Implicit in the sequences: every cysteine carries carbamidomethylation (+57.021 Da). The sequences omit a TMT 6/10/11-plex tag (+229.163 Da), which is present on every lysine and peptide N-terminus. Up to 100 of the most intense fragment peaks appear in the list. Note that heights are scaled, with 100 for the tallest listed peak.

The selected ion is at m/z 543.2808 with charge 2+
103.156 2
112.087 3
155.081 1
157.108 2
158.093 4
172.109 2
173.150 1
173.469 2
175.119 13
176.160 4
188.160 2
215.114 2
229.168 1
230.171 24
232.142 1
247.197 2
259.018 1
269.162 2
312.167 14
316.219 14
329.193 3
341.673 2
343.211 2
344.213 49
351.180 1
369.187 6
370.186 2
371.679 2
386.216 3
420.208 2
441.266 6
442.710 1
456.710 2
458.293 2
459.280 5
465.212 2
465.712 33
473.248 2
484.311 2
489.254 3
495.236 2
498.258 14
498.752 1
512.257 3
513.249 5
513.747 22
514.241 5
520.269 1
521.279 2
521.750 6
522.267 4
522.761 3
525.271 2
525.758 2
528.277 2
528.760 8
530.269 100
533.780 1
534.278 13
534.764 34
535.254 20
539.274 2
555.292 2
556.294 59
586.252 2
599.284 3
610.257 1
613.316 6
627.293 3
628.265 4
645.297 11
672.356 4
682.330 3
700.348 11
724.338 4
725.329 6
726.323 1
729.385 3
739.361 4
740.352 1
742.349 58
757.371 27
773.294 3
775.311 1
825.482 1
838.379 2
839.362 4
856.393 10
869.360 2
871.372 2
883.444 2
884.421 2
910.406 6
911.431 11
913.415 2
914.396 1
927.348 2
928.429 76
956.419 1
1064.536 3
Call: NPN[Deamidated]GSGPGR (secure)
PTMs: deamidation on N3 | Molecular formula: C41[13C]4H73N14[15N]O16 | Precursor error: +0.6 ppm | Matched intensity: 60% | Bonds covered: 8 of 8 | From protein: C-type lectin domain-containing protein (CHLRE_12g552300v5, A0A2K3D619) | Location: 610-618 | Neutral mass: 1084.547 Da
Fragment ions: immonium R-NH3 at 112.087; internal-GP at 155.081; y1-H2O at 157.108; y1-NH3 at 158.093; y1 at 175.119; y2-NH3 at 215.114; whole tag at 230.171; y2 at 232.142; y3-NH3 at 312.167; a1 at 316.219; y3 at 329.193; b1 at 344.213; y4-NH3 at 369.187; y8++ at 371.679; y4 at 386.216; b2 at 441.266; y5 at 473.248; y6-H2O at 512.257; y6 at 530.269; parent-H2O++ at 534.278; parent-NH3++ at 534.764; b3 at 556.294; b4 at 613.316; y7-NH3 at 628.265; y7 at 645.297; a5 at 672.356; b5 at 700.348; y8-H2O at 724.338; y8-NH3 at 725.329; b6-H2O at 739.361; y8 at 742.349; b6 at 757.371

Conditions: The sample is from Chlamydomonas reinhardtii. Conditions of this sample: material: extracellular vesicles from culture medium. enzyme=trypsin. For these measurements the instrument was Orbitrap Fusion and fragmentation was done by HCD.